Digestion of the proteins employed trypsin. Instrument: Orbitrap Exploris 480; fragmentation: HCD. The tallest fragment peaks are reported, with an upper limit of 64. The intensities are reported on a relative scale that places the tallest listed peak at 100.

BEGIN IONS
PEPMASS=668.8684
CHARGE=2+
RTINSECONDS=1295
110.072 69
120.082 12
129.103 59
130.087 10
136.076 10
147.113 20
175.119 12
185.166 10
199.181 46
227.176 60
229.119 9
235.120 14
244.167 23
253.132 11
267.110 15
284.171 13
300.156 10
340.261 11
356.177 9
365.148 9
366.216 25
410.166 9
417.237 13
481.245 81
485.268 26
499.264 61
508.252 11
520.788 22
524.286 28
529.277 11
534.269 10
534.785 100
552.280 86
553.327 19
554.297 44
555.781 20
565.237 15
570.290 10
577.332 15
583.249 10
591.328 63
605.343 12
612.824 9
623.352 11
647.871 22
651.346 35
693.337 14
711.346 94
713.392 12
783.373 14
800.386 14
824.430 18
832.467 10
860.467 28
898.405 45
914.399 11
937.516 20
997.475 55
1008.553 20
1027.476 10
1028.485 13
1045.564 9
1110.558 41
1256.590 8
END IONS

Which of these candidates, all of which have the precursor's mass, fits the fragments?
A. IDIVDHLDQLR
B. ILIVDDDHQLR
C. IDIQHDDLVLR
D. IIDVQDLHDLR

B
b and y ions matched to peaks: 2 for A, 9 for B, 2 for C and 4 for D.

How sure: confident
Labelled peaks: 175.12 -> y1 +R | 553.33 -> y4 +HQL | 783.37 -> y6 +DD | 898.41 -> y7 +D | 997.48 -> y8 +V | 1110.56 -> y9 +I | 555.78 -> y9^2+ | 227.18 -> b2 +IL | 340.26 -> b3 +I | 199.18 -> a2 | 110.07 -> immonium H